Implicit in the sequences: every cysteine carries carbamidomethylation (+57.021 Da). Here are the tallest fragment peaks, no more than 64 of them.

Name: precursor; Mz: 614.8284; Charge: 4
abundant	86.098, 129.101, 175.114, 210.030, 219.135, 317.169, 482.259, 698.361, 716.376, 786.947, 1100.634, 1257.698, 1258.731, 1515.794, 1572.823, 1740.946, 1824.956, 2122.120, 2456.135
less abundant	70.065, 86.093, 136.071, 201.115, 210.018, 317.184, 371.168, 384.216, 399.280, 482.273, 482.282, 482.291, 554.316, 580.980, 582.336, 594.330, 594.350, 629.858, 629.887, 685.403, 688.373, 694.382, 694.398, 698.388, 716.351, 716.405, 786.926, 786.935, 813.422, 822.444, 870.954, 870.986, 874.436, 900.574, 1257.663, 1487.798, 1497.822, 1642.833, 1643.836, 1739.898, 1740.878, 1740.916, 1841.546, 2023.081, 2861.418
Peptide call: RLPDFSPAGQEASAELLRETLR
Posterior probability: 90%
Not ruled out: none
Modified residues: none
Theoretical neutral mass: 2455.2819 Da
Mass error: +1.0 ppm
Bonds covered: 10 of 21
From protein: DUF885 domain-containing protein (SGL43_05503, A0ABM9H4B9)
Protein positions: 52-73
Taxon: Streptomyces globisporus
Marked peaks: 900.57 y7, 1100.63 y9, 594.35 y10++, 1258.73 y11, 629.86 y11++, 694.38 y12++, 1515.79 y13, 1572.82 y14, 786.93 y14++, 822.44 y15++, 1740.92 y16, 870.95 y16++, 580.98 y16+++, 482.27 b4, 716.38 b6, 813.42 b7, 1497.82 y13-H2O, 698.36 b6-H2O, 70.07 imm P, 86.10 imm L/I

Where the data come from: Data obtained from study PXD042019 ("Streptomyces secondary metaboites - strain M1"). The sample analysed here came from Streptomyces globisporus. The sample: strain: M1 (rhizosphere isolate); material: mycelium (intracellular proteins); time: 3 days; extract: tryptic/Lys-C peptides of TCA-precipitated protein. Protein cleavage by trypsin. Acquisition was done on TripleTOF 5600.